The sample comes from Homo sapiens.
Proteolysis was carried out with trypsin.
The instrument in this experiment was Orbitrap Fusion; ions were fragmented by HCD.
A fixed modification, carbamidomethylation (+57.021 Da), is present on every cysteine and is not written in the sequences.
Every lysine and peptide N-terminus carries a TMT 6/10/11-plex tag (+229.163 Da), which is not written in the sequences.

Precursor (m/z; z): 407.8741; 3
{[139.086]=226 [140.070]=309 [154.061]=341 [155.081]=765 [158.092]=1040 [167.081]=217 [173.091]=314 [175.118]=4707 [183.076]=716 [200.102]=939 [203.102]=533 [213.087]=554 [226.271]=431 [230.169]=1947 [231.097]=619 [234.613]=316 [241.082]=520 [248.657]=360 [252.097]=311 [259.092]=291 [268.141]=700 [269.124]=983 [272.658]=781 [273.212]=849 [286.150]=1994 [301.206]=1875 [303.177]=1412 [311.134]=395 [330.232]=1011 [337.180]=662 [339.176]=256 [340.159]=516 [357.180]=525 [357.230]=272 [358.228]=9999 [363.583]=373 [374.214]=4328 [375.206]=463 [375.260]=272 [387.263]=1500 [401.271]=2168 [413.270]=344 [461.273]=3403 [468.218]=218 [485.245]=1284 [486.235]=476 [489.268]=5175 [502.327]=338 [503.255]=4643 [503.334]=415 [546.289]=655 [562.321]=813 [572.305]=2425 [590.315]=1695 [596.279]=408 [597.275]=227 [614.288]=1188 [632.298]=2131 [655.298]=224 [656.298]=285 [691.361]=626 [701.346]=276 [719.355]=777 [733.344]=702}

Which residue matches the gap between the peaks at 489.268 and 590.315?
Gap of 101.047 observed, consistent with residue mass 101.048 for threonine (T).

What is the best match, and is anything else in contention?
AGMTEEAQR (prob. 0.99)

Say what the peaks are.
158.09 y1-NH3
175.12 y1
200.10 AQ internal
203.10 TE-CO internal
213.09 TE-H2O internal
230.17 intact tag
231.10 TE internal
241.08 EE-H2O internal
259.09 EE internal
273.21 a1
286.15 y2-NH3
301.21 b1
303.18 y2
330.23 a2
358.23 b2
374.21 y3
461.27 a3
485.25 y4-H2O
489.27 b3
503.26 y4
562.32 a4
572.31 b4-H2O
590.32 b4
614.29 y5-H2O
632.30 y5
691.36 a5
701.35 b5-H2O
719.36 b5
733.34 y6

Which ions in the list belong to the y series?
y1, y2, y3, y4, y5 and y6.

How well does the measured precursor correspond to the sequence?
Calc. m/z 407.8747, error -1.4 ppm.